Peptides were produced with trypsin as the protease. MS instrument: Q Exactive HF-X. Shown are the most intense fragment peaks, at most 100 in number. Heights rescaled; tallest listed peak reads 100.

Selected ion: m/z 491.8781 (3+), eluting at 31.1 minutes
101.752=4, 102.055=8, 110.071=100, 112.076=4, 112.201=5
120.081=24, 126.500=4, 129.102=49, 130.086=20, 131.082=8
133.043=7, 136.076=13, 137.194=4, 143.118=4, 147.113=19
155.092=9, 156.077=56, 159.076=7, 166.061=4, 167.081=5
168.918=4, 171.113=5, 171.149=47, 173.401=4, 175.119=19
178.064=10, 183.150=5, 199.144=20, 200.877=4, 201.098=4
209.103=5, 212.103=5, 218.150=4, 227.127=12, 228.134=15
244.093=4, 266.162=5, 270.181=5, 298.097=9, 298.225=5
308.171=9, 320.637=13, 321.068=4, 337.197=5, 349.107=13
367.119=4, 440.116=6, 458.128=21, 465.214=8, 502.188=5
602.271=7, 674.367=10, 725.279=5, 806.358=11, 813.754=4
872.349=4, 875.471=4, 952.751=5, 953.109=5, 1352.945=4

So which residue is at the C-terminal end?
Lysine, symbol K.

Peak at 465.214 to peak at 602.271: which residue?
The residue matching the gap of 137.057 is histidine (H), residue mass 137.059.

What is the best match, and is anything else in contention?
HC[Carbamidomethyl]C[Carbamidomethyl]PIGFHC[Carbamidomethyl]SAK - 99%

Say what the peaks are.
y1 at 147.113; y2 at 218.150; y4 at 465.214; y5 at 602.271; y7 at 806.358; b2 at 298.097; b3 at 458.128; b6 at 725.279; b7 at 872.349; y1-H2O at 129.102; y1-NH3 at 130.086; b3-H2O at 440.116; internal GFHC[Carbamidomethyl] at 502.188; imm. H at 110.071; imm. F at 120.081; imm. C(cam) at 133.043

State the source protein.
Progranulin (Grn, P23785), residues 552 to 563.

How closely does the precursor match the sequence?
The expected m/z is 491.8777, making the error +0.9 ppm.

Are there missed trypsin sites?
No site was missed.

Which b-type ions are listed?
b2, b3, b6 and b7.